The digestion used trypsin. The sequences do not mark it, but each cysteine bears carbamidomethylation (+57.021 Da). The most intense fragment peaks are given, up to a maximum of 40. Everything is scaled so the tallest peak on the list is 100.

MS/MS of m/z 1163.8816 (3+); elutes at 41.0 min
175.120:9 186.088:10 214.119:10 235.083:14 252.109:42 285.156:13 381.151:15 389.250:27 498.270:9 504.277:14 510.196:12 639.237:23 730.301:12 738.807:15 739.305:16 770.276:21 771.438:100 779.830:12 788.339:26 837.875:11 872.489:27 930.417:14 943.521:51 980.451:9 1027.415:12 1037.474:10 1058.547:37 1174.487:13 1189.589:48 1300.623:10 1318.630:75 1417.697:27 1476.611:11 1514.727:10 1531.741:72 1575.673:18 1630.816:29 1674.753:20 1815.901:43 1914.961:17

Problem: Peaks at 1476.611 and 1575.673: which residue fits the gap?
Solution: For a gap of 99.062, the match is valine (V), with residue mass 99.068.

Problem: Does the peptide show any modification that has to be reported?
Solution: No.

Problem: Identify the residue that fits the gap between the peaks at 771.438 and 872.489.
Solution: Here the gap is 101.051, a match for threonine (T) with its residue mass of 101.048.

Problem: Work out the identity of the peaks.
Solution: y1 = 175.12; y3 = 389.25; y4 = 504.28; y7 = 771.44; y8 = 872.49; y9 = 943.52; y10 = 1058.55; y11 = 1189.59; y12 = 1318.63; y13 = 1417.70; y14 = 1531.74; y15 = 1630.82; y17 = 1815.90; y18 = 1914.96; b2 = 252.11; b3 = 381.15; b4 = 510.20; b5 = 639.24; b6 = 770.28; b8 = 1027.42; b9 = 1174.49; b12 = 1476.61; b12++ = 738.81; b13 = 1575.67; b13++ = 788.34; b14 = 1674.75; b14++ = 837.88; b16++ = 930.42; y12-H2O = 1300.62; y14-NH3 = 1514.73; b2-NH3 = 235.08; b12-NH3++ = 730.30; b13-NH3++ = 779.83; internal GQ = 186.09; internal VN = 214.12; internal VGQ = 285.16; b12++ 13C = 739.31

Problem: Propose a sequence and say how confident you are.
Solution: NHEEEMKEFSSQVVGQVNVEMDATPGIDLTR [very high]